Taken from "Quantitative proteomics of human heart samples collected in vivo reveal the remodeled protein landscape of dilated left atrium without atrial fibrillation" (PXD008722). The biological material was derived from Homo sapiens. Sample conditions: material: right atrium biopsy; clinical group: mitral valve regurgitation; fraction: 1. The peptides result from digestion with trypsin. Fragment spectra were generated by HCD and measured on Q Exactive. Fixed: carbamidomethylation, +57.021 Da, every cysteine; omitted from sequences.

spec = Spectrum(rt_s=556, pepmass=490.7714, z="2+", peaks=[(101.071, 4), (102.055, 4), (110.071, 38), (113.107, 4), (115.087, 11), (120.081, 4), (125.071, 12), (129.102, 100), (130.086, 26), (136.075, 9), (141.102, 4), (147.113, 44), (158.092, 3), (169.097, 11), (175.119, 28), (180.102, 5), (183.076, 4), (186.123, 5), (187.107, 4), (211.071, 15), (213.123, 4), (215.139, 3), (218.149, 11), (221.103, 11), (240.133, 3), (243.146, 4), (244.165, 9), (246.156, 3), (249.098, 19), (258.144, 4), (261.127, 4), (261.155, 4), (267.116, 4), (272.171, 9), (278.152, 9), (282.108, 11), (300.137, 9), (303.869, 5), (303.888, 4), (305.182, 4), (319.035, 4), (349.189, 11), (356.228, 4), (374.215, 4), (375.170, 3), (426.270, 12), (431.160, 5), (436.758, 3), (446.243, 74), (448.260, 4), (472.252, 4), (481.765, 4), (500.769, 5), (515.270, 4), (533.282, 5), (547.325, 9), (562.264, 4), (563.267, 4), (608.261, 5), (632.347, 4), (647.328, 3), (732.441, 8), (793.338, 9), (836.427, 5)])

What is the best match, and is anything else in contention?
1. (-17.03)-QHGKVVMAK (99%)

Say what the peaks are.
101.071  immonium Q
110.071  immonium H
129.102  y(1)-H2O
130.086  y(1)-NH3
147.113  y(1)
218.149  y(2)
221.103  a(2)
249.098  b(2)
349.189  y(3)
448.260  y(4)
481.765  parent-H2O^2+
515.270  b(5)-H2O
533.282  b(5)
547.325  y(5)
632.347  b(6)
732.441  y(7)

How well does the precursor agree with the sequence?
The calculated value is m/z 490.7709, and the resulting error is +0.9 ppm.

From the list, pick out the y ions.
y1, y2, y3, y4, y5 and y7.